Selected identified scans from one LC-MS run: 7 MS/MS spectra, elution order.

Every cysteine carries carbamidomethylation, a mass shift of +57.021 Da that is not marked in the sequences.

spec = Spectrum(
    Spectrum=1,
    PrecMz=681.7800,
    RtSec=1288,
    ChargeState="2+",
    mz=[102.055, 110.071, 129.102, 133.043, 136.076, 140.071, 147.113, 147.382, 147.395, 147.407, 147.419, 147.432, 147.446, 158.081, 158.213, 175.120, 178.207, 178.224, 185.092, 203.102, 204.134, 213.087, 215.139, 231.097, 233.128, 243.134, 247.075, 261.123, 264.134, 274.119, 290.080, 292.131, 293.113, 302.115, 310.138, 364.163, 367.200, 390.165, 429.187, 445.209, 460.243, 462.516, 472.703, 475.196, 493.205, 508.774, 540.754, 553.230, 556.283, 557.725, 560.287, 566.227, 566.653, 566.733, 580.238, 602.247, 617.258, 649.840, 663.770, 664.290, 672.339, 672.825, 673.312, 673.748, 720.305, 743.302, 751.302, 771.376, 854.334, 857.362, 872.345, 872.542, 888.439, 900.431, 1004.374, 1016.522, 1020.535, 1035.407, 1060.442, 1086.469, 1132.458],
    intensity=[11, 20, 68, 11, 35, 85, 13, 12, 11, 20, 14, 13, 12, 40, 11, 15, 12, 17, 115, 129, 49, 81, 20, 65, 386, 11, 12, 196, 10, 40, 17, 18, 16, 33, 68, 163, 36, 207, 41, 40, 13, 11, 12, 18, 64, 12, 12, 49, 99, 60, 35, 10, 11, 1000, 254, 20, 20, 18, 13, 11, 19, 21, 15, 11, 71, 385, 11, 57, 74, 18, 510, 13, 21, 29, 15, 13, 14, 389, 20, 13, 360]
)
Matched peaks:
m/z 147.113: y1
m/z 204.134: y2
m/z 364.163: y3
m/z 493.205: y4
m/z 580.238: y5
m/z 743.302: y6
m/z 872.345: y7
m/z 1035.407: y8
m/z 1132.458: y9
m/z 566.733: y9²⁺
m/z 617.258: y10²⁺
m/z 231.097: b2
m/z 129.102: y1-H2O
m/z 475.196: y4-H2O
m/z 854.334: y7-H2O
m/z 557.725: y9-H2O²⁺
m/z 213.087: b2-H2O
m/z 310.138: b3-H2O
m/z 602.247: b5-H2O
m/z 102.055: a1
m/z 203.102: a2
m/z 233.128: int PY-CO
m/z 261.123: int PY
m/z 290.080: int EC
m/z 293.113: int YE
m/z 390.165: int PYE
m/z 553.230: int PYEY
m/z 133.043: immonium C(cam)
m/z 136.076: immonium Y
Likeliest peptide: ETPYEYSECGK [near certain]
PTMs: only the fixed ones
Formula: C58H83N13O23S
Cleavages seen: 10 of 10
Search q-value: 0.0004
Order not fixed by the main ion series: none

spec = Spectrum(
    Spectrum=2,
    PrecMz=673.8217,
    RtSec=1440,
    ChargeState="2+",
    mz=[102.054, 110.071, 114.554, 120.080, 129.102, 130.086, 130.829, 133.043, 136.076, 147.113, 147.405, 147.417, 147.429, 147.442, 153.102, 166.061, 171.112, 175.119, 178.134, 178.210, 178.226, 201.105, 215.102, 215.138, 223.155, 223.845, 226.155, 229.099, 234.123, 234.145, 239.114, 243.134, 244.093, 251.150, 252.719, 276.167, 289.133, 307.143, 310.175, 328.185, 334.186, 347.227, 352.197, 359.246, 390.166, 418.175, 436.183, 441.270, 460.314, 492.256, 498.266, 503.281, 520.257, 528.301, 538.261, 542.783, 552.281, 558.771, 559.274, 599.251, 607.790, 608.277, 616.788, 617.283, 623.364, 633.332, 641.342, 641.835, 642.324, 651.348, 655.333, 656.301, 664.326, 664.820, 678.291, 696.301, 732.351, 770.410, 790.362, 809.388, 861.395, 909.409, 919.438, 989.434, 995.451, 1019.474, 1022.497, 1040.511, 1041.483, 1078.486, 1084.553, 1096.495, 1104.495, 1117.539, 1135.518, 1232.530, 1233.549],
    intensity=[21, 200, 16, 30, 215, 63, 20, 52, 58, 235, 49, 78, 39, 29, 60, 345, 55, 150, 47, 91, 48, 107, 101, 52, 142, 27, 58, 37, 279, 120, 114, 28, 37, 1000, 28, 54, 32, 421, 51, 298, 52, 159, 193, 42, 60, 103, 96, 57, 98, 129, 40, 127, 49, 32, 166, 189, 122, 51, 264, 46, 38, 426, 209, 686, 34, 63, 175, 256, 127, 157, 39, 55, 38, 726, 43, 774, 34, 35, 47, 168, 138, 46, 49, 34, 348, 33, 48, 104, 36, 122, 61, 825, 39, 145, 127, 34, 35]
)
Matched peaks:
m/z 147.113: y1
m/z 307.143: y2
m/z 436.183: y3
m/z 599.251: y4
m/z 696.301: y5
m/z 809.388: y6
m/z 995.451: y8
m/z 1096.495: y9
m/z 1233.549: y10
m/z 617.283: y10²⁺
m/z 251.150: b2
m/z 352.197: b3
m/z 538.261: b5
m/z 651.348: b6
m/z 1040.511: b9
m/z 129.102: y1-H2O
m/z 130.086: y1-NH3
m/z 289.133: y2-H2O
m/z 418.175: y3-H2O
m/z 678.291: y5-H2O
m/z 1078.486: y9-H2O
m/z 608.277: y10-H2O²⁺
m/z 334.186: b3-H2O
m/z 520.257: b5-H2O
m/z 633.332: b6-H2O
m/z 1022.497: b9-H2O
m/z 223.155: a2
m/z 664.820: precursor-H2O²⁺
m/z 215.138: int EL-CO
m/z 239.114: int HT
m/z 243.134: int EL
m/z 390.166: int PYE
m/z 102.054: immonium E
m/z 110.071: immonium H
m/z 133.043: immonium C(cam)
m/z 136.076: immonium Y
Likeliest peptide: IHTGELPYECK [near certain]
PTMs: only the fixed ones
Formula: C59H91N15O19S
Cleavages seen: 9 of 10
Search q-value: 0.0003
Order not fixed by the main ion series: G4-E5

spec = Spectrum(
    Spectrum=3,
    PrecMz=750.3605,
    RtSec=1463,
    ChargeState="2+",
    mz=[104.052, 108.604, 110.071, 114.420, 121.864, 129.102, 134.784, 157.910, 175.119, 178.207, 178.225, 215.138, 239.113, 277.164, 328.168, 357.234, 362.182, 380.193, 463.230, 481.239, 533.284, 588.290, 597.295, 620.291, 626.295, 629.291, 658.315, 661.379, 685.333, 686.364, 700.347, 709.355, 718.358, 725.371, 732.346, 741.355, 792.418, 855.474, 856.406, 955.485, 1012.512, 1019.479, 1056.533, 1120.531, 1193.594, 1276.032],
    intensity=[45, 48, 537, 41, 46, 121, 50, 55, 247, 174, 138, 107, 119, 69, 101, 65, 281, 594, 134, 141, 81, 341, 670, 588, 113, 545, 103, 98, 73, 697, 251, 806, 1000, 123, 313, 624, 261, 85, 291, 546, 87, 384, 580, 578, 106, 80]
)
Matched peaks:
m/z 175.119: y1
m/z 597.295: y4
m/z 725.371: y5
m/z 856.406: y6
m/z 1019.479: y7
m/z 1120.531: y8
m/z 629.291: y9²⁺
m/z 380.193: b3
m/z 481.239: b4
m/z 533.284: y4-CH4SO
m/z 661.379: y5-CH4SO
m/z 792.418: y6-CH4SO
m/z 955.485: y7-CH4SO
m/z 1056.533: y8-CH4SO
m/z 1193.594: y9-CH4SO
m/z 620.291: y9-H2O²⁺
m/z 362.182: b3-H2O
m/z 463.230: b4-H2O
m/z 626.295: b5-H2O
m/z 215.138: a2
m/z 718.358: precursor-CH4SO²⁺
m/z 741.355: precursor-H2O²⁺
m/z 239.113: int HT
m/z 104.052: immonium M
m/z 110.071: immonium H
Likeliest peptide: EIHTYMKM[Oxidation]FQR [near certain]
PTMs: oxidation on M8
Formula: C66H102N18O18S2
Cleavages seen: 7 of 10
Order not fixed by the main ion series: E1-I2, M8-Q10

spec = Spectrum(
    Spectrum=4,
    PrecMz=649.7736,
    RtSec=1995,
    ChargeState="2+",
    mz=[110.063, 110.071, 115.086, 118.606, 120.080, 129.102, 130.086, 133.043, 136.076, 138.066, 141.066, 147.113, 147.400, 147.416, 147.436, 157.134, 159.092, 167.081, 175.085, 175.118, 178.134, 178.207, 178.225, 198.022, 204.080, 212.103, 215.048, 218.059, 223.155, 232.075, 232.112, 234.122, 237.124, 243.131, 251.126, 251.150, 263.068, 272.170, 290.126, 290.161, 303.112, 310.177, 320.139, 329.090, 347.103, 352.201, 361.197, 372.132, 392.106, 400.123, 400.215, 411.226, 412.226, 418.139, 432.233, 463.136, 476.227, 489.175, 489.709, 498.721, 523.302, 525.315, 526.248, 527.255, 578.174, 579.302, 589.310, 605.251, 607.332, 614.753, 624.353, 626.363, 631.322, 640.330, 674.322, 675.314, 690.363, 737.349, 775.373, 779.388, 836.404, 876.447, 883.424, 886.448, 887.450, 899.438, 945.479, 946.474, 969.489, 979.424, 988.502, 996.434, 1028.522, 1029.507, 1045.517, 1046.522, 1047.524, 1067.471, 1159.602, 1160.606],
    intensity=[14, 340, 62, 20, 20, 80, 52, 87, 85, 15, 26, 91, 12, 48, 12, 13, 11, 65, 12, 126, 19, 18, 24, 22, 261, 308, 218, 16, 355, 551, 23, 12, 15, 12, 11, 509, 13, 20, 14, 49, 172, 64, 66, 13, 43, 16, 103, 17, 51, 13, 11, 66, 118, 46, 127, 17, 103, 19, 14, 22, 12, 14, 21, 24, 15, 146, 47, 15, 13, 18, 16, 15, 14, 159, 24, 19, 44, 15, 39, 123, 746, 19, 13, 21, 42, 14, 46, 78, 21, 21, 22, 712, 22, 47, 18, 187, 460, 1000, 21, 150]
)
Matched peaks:
m/z 175.118: y1
m/z 361.197: y2
m/z 432.233: y3
m/z 579.302: y4
m/z 779.388: y6
m/z 836.404: y7
m/z 996.434: y8
m/z 498.721: y8²⁺
m/z 1067.471: y9
m/z 232.075: b2
m/z 303.112: b3
m/z 605.251: y10-H2O²⁺
m/z 204.080: a2
m/z 218.059: int CG
m/z 329.090: int CGE-H2O
m/z 347.103: int CGE
m/z 392.106: int CAC
m/z 418.139: int ACGE
m/z 476.227: int AFAW
m/z 120.080: immonium F
m/z 133.043: immonium C(cam)
m/z 159.092: immonium W
Likeliest peptide: ACACGEAFAWR [near certain]
PTMs: only the fixed ones
Formula: C55H79N17O16S2
Cleavages seen: 8 of 10
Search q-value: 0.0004
Order not fixed by the main ion series: A1-C2, E6-A7

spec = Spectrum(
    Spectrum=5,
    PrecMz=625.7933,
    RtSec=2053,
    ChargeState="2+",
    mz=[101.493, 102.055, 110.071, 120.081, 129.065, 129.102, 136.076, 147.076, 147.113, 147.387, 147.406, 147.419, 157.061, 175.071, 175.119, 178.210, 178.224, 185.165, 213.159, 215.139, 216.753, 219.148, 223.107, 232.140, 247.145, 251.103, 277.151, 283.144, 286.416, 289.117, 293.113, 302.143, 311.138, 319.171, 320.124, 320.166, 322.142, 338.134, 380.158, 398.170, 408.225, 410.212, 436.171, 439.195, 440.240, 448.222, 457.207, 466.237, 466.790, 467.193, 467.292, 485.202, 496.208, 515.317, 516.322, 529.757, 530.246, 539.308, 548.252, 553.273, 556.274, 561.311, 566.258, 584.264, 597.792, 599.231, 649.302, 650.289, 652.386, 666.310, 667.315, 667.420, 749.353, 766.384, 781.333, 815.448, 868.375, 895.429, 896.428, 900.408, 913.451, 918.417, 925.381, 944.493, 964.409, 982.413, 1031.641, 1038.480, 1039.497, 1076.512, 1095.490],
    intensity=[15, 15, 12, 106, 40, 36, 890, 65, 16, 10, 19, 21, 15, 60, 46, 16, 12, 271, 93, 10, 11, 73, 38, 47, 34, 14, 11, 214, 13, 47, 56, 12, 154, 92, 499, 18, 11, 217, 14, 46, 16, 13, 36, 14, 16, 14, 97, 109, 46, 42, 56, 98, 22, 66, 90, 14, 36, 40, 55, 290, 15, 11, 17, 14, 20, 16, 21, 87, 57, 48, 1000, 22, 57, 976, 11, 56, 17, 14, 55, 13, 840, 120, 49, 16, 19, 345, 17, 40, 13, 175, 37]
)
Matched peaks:
m/z 175.119: y1
m/z 232.140: y2
m/z 319.171: y3
m/z 466.237: y4
m/z 553.273: y5
m/z 667.315: y6
m/z 766.384: y7
m/z 913.451: y8
m/z 1076.512: y9
m/z 175.071: b2
m/z 338.134: b3
m/z 485.202: b4
m/z 302.143: y3-NH3
m/z 649.302: y6-H2O
m/z 650.289: y6-NH3
m/z 749.353: y7-NH3
m/z 896.428: y8-NH3
m/z 529.757: y9-H2O²⁺
m/z 530.246: y9-NH3²⁺
m/z 157.061: b2-H2O
m/z 320.124: b3-H2O
m/z 467.193: b4-H2O
m/z 566.258: b5-H2O
m/z 147.076: a2
m/z 457.207: a4
m/z 219.148: int FV-CO
m/z 223.107: int SY-CO
m/z 247.145: int FV
m/z 251.103: int SY
m/z 283.144: int YF-CO
m/z 311.138: int YF
m/z 322.142: int SFS
m/z 380.158: int SYF-H2O
m/z 398.170: int SYF
m/z 410.212: int YFV
m/z 448.222: int FVNS
m/z 120.081: immonium F
m/z 136.076: immonium Y
Likeliest peptide: SSYFVNSFSGR [near certain]
PTMs: none
Formula: C56H79N15O18
Cleavages seen: 9 of 10
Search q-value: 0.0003
Order not fixed by the main ion series: none

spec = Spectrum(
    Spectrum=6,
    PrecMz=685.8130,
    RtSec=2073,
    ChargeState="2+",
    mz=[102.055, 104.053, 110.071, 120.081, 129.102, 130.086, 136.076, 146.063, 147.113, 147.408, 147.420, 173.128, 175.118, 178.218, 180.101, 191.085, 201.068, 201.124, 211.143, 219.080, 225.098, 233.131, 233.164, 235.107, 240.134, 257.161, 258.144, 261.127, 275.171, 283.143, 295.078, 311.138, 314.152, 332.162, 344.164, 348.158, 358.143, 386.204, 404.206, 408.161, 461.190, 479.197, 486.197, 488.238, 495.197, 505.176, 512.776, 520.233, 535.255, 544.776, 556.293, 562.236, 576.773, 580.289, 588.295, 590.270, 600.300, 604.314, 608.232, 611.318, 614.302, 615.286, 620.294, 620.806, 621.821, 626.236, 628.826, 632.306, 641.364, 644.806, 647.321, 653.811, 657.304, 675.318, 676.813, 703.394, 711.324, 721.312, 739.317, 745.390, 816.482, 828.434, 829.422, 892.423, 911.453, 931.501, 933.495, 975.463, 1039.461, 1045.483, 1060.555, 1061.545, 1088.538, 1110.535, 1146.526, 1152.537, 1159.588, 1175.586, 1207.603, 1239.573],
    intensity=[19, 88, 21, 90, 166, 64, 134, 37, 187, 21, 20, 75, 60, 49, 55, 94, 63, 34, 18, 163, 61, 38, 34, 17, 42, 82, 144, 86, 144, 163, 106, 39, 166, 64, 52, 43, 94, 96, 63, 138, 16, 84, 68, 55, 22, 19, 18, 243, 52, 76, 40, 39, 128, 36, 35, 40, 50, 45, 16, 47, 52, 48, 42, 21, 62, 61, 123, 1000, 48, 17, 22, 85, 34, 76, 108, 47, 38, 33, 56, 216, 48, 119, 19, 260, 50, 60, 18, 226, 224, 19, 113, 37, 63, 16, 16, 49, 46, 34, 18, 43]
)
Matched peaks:
m/z 147.113: y1
m/z 275.171: y2
m/z 535.255: y4
m/z 632.306: y5
m/z 745.390: y6
m/z 892.423: y7
m/z 1039.461: y8
m/z 520.233: y8²⁺
m/z 1152.537: y9
m/z 576.773: y9²⁺
m/z 1239.573: y10
m/z 620.294: y10²⁺
m/z 219.080: b2
m/z 332.162: b3
m/z 479.197: b4
m/z 626.236: b5
m/z 739.317: b6
m/z 129.102: y1-H2O
m/z 130.086: y1-NH3
m/z 257.161: y2-H2O
m/z 258.144: y2-NH3
m/z 386.204: y3-H2O
m/z 614.302: y5-H2O
m/z 615.286: y5-NH3
m/z 828.434: y7-CH4SO
m/z 975.463: y8-CH4SO
m/z 488.238: y8-CH4SO²⁺
m/z 1088.538: y9-CH4SO
m/z 544.776: y9-CH4SO²⁺
m/z 1175.586: y10-CH4SO
m/z 588.295: y10-CH4SO²⁺
m/z 201.068: b2-H2O
m/z 314.152: b3-H2O
m/z 461.190: b4-H2O
m/z 562.236: b5-CH4SO
m/z 608.232: b5-H2O
m/z 675.318: b6-CH4SO
m/z 721.312: b6-H2O
m/z 191.085: a2
m/z 711.324: a6
m/z 653.811: precursor-CH4SO²⁺
m/z 676.813: precursor-H2O²⁺
m/z 173.128: int SI-CO
m/z 201.124: int SI
m/z 211.143: int LP
m/z 233.131: int IM[Oxidation]-CO
m/z 261.127: int IM[Oxidation]
m/z 295.078: int M[Oxidation]M[Oxidation]
m/z 348.158: int SIM[Oxidation]
m/z 358.143: int PME
m/z 408.161: int IM[Oxidation]M[Oxidation]
m/z 486.197: int PMEQ
m/z 495.197: int SIM[Oxidation]M[Oxidation]
m/z 102.055: immonium E
m/z 104.053: immonium M
m/z 620.806: y10²⁺ iso1
Likeliest peptide: MSIM[Oxidation]M[Oxidation]LPMEQK [near certain]
PTMs: oxidation on M4 and oxidation on M5
Formula: C56H99N13O18S4
Cleavages seen: 9 of 10
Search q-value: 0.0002
Order not fixed by the main ion series: M8-E9

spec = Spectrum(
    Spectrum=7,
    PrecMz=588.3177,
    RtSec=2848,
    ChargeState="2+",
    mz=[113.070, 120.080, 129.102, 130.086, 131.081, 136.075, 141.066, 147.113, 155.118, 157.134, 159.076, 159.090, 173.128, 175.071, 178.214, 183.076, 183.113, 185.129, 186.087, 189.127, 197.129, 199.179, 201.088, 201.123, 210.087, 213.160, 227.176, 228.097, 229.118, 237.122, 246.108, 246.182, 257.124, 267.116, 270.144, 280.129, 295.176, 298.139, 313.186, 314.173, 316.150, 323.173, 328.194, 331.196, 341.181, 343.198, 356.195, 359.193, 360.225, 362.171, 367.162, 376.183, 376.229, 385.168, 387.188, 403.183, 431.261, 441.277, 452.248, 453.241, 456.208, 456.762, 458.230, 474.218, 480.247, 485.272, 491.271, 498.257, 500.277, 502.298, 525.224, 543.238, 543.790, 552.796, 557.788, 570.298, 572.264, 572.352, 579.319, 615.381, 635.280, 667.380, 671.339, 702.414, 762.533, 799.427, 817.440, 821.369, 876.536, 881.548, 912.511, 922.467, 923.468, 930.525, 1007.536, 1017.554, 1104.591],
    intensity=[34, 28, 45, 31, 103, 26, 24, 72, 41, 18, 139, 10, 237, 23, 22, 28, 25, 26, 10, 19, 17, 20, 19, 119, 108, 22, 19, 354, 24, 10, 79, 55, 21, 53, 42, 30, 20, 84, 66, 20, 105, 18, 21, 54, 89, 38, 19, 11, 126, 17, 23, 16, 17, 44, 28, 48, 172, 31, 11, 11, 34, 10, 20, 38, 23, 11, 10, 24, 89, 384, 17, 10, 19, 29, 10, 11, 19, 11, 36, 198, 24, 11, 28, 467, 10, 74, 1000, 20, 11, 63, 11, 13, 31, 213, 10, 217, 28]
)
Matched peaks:
m/z 147.113: y1
m/z 246.182: y2
m/z 360.225: y3
m/z 431.261: y4
m/z 502.298: y5
m/z 615.381: y6
m/z 702.414: y7
m/z 817.440: y8
m/z 930.525: y9
m/z 1017.554: y10
m/z 1104.591: y11
m/z 552.796: y11²⁺
m/z 159.076: b2
m/z 246.108: b3
m/z 359.193: b4
m/z 474.218: b5
m/z 129.102: y1-H2O
m/z 130.086: y1-NH3
m/z 343.198: y3-NH3
m/z 485.272: y5-NH3
m/z 799.427: y8-H2O
m/z 912.511: y9-H2O
m/z 456.762: y9-H2O²⁺
m/z 500.277: y10-H2O²⁺
m/z 543.790: y11-H2O²⁺
m/z 141.066: b2-H2O
m/z 228.097: b3-H2O
m/z 341.181: b4-H2O
m/z 456.208: b5-H2O
m/z 543.238: b6-H2O
m/z 131.081: a2
m/z 331.196: a4
m/z 157.134: int LA-CO
m/z 173.128: int SL-CO
m/z 175.071: int SS
m/z 183.113: int SL-H2O
m/z 185.129: int LA
m/z 186.087: int AN
m/z 201.123: int SL
m/z 229.118: int LD
m/z 257.124: int AAN
m/z 298.139: int SLD-H2O
m/z 316.150: int SLD
m/z 356.195: int AANV
m/z 387.188: int DSLA
m/z 403.183: int SSLD
Likeliest peptide: ASSLDSLAANVK [near certain]
PTMs: none
Formula: C49H86N14O19
Cleavages seen: 11 of 11
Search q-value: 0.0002
Order not fixed by the main ion series: none

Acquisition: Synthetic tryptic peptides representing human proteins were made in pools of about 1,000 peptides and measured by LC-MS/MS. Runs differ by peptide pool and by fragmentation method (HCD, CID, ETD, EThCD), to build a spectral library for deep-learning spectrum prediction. Conditions of this sample: run type: standard; material: synthetic tryptic peptide pool. Fragmentation by HCD; spectra measured on Orbitrap Fusion ETD. Source: synthetic peptides.